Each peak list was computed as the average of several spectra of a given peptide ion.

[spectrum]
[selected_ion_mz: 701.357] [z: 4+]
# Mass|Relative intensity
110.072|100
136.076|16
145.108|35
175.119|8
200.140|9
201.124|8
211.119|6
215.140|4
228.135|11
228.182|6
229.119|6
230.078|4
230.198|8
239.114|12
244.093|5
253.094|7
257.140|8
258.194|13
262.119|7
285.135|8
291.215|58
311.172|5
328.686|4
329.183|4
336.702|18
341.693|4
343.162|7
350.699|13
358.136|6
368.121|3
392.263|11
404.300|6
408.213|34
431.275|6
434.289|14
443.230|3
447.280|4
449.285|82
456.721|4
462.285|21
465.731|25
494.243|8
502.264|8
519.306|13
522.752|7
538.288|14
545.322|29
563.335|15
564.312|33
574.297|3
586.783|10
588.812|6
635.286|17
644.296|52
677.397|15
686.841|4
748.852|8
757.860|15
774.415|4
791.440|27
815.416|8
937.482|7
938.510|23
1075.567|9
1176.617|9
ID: [+144.1021]-IGFTHDNGGQDINITHFNIDGTK[+144.1021] [0.99]
Modifications: an iTRAQ 4-plex tag on the N-terminus and an iTRAQ 4-plex tag on K23
Calculated mass: 2801.3976 Da
Intensity explained: 78%
Bond coverage: 15 of 22
Peak annotations:
ion	m/z
imm H	110.072
intact tag	145.108
internal IN-CO	200.140
internal DI-CO	201.124
internal TH-CO	211.119
internal IT	215.140
internal IN	228.135
internal DI	229.119
internal DN	230.078
a1	230.198
internal TH	239.114
internal QD	244.093
internal HD	253.094
internal HF-CO	257.140
b1	258.194
internal FN	262.119
internal HF	285.135
y1	291.215
internal NIT-H2O	311.172
internal NIT	329.183
b5-H2O 2+	341.693
internal DIN	343.162
b5 2+	350.699
internal GGQD	358.136
y2	392.263
b6 2+	408.213
y3-H2O	431.275
a3	434.289
y3	449.285
b7-NH3 2+	456.721
b3	462.285
y8 2+	538.288
b4-H2O	545.322
b4	563.335
y4	564.312
y9 2+	588.812
b11-NH3 2+	635.286
y5	677.397
b13-NH3 2+	748.852
y6-NH3	774.415
y6	791.440
b6	815.416
y16 2+	937.482
y7	938.510
y8	1075.567
y9	1176.617

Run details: The sample material stems from Plasmodium falciparum. The fragments were produced by HCD.